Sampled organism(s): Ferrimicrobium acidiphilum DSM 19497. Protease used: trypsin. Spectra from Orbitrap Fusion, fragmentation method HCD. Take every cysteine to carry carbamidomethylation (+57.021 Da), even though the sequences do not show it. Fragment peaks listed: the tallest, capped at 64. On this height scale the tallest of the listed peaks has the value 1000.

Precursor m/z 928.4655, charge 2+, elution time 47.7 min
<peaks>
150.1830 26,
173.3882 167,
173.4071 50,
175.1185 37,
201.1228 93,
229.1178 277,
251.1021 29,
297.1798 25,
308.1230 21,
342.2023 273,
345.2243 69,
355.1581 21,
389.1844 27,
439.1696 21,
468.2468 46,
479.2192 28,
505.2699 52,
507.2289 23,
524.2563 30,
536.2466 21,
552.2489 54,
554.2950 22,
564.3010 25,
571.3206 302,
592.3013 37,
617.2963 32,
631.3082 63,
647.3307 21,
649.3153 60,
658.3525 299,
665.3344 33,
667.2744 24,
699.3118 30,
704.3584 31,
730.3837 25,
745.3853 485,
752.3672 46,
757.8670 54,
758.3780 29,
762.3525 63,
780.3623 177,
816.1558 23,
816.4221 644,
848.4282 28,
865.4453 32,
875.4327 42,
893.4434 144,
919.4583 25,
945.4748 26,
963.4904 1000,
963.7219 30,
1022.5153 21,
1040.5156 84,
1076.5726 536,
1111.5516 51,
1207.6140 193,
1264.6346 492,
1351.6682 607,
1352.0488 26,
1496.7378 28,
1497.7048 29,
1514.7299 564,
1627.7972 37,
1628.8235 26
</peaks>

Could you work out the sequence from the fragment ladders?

The uncharged mass of the precursor at m/z 928.4655 (2+) is 1854.916 Da.

y series, read from the C-terminus, starting from water plus a proton (19.018):
y1 175.1185: +156.1007 = R
y3 345.2243: +170.1058 = a gap that may be A + V, or G + L/I (this step gives no order)
y5 571.3206: +226.0963 = a gap that may be E + P (this step gives no order)
y6 658.3525: +87.0319 = S
y7 745.3853: +87.0328 = S
y8 816.4221: +71.0368 = A
y9 963.4904: +147.0683 = F
y10 1076.5726: +113.0822 = L/I
y11 1207.6140: +131.0414 = M
y12 1264.6346: +57.0206 = G
y13 1351.6682: +87.0336 = S
y14 1514.7299: +163.0617 = Y
From the last y ion to the whole peptide (MH+): 341.19 = a stretch of undetermined residues

Stepping through the b ions from the N-terminus, beginning from a proton (1.007):
b2 229.1178: +228.1105 = a gap that may be D + L/I, or E + V, or M + P (this step gives no order)
b3 342.2023: +113.0845 = L/I
b4 505.2699: +163.0676 = Y
b5 592.3013: +87.0314 = S
b6 649.3153: +57.0140 = G
b7 780.3623: +131.0470 = M
b8 893.4434: +113.0811 = L/I
b9 1040.5156: +147.0722 = F
b10 1111.5516: +71.0360 = A

These steps get as far as (228.1105 Da)LYSGMLFASS(226.0963 Da)(170.1058 Da)R, leaving the gaps open. I and L are not distinguished.

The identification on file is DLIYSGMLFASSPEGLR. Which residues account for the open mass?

DL accounts for the 228.1105 gap (calc. 228.111).
PE accounts for the 226.0963 gap (calc. 226.095).
GL accounts for the 170.1058 gap (calc. 170.106).
Total: 1854.919 Da calculated, 1854.916 Da from the precursor.

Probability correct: 0.99
Matched peaks: 175.1185 y1 | 345.2243 y3 | 571.3206 y5 | 658.3525 y6 | 745.3853 y7 | 816.4221 y8 | 963.4904 y9 | 1076.5726 y10 | 1207.6140 y11 | 1264.6346 y12 | 1351.6682 y13 | 1514.7299 y14 | 757.8670 y14²⁺ | 229.1178 b2 | 342.2023 b3 | 505.2699 b4 | 592.3013 b5 | 649.3153 b6 | 780.3623 b7 | 893.4434 b8 | 1040.5156 b9 | 1111.5516 b10 | 554.2950 y5-NH3 | 945.4748 y9-H2O | 1497.7048 y14-NH3 | 631.3082 b6-H2O | 762.3525 b7-H2O | 875.4327 b8-H2O | 201.1228 a2 | 564.3010 a5 | 752.3672 a7 | 865.4453 a8 | 919.4583 parent-H2O²⁺ | 251.1021 internal-YS | 308.1230 internal-YSG | 389.1844 internal-SGML